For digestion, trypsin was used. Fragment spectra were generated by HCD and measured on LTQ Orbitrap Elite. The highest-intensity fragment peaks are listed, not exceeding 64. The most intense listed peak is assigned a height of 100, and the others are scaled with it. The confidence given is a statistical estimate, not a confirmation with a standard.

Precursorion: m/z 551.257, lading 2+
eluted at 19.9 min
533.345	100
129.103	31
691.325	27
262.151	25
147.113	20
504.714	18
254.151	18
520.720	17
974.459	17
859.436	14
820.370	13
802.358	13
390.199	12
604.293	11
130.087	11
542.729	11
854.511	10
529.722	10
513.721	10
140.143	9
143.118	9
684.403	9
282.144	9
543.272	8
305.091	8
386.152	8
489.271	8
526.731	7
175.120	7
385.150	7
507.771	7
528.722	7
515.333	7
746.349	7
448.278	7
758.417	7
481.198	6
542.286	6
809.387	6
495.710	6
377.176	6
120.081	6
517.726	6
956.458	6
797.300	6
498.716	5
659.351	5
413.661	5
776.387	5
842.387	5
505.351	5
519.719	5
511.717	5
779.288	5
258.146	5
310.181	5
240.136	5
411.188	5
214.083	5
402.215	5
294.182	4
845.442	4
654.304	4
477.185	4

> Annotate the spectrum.
y1-H2O	129.103
y6	691.325
y1	147.113
a3	254.151
y7	820.370
y7-H2O	802.358
y3	390.199
y5	604.293
y1-NH3	130.087
b3	282.144
y4	489.271
b5-NH3	481.198
y2-H2O	258.146
b4	411.188

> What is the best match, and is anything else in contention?
[Gln->pyro-Glu]-QGIESDVNEK (0.99)

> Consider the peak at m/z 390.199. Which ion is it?
Ion y3 is the peak at m/z 390.199: the last 3 residues (NEK), charge 1+.

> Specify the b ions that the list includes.
b3 and b4.